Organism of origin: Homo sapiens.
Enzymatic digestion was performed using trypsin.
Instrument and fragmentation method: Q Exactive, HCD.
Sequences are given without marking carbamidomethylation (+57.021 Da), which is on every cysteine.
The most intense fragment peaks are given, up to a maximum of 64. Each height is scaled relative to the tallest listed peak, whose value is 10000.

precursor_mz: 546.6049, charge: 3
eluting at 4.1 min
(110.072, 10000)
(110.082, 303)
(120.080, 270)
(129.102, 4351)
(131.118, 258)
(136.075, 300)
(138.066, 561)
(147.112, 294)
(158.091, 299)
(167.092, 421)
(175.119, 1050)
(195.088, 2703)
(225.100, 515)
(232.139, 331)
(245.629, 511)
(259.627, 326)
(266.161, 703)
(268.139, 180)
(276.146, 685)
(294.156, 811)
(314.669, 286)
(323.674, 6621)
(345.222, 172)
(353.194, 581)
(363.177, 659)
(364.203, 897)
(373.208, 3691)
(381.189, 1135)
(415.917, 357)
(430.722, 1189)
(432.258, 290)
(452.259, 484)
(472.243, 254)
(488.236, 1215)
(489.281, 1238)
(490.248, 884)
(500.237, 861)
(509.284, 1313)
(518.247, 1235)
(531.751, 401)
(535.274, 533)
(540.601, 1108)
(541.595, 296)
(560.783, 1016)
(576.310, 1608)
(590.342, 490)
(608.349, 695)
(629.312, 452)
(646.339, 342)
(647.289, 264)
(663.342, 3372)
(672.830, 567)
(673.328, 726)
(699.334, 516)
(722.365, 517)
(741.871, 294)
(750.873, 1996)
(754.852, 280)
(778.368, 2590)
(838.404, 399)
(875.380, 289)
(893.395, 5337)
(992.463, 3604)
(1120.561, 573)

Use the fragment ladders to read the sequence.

Since the precursor at m/z 546.6049 has charge 3+, its neutral mass is 1636.793 Da.

y series, read from the C-terminus, starting from water plus a proton (19.018):
y1 175.119: +156.101 = R
y2 232.139: +57.020 = G
y3 345.222: +113.083 = L/I
y4 432.258: +87.036 = S
y5 489.281: +57.023 = G
y6 576.310: +87.029 = S
y7 663.342: +87.032 = S
y8 778.368: +115.026 = D
y9 893.395: +115.027 = D
y10 992.463: +99.068 = V
y11 1120.561: +128.098 = K
MH+ - last y ion: 517.24 = an open gap

b-ion ladder, read starting at the N-terminus, from a single proton (1.007):
b2 195.088: +194.081 = a gap that could be G + H
b3 294.156: +99.068 = V
b4 381.189: +87.033 = S
b5 518.247: +137.058 = H
b6 646.339: +128.092 = K

Combined: [gap 194.081]VSHKVDDSSGSLGR. These steps give only the mass of each gap. Mass does not tell L from I, so L stands for either.

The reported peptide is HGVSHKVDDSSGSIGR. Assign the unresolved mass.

The gap of 194.081 is HG, calculated 194.080.
Peptide mass: 1636.792 Da (calculated).

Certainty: firm
Annotated peaks: 175.119 (y1), 232.139 (y2), 345.222 (y3), 432.258 (y4), 489.281 (y5), 576.310 (y6), 663.342 (y7), 778.368 (y8), 893.395 (y9), 992.463 (y10), 1120.561 (y11), 560.783 (y11^2+), 629.312 (y12^2+), 672.830 (y13^2+), 722.365 (y14^2+), 750.873 (y15^2+), 195.088 (b2), 294.156 (b3), 381.189 (b4), 518.247 (b5), 259.627 (b5^2+), 646.339 (b6), 323.674 (b6^2+), 373.208 (b7^2+), 430.722 (b8^2+), 488.236 (b9^2+), 531.751 (b10^2+), 647.289 (b13^2+), 158.091 (y1-NH3), 875.380 (y9-H2O), 741.871 (y15-H2O^2+), 276.146 (b3-H2O), 363.177 (b4-H2O), 500.237 (b5-H2O), 314.669 (b6-H2O^2+), 364.203 (b7-H2O^2+), 167.092 (a2), 266.161 (a3), 353.194 (a4), 490.248 (a5), 540.601 (prec-H2O^3+), 225.100 (int SH), 452.259 (int VSHK), 110.072 (immonium H), 673.328 (y13^2+ iso1)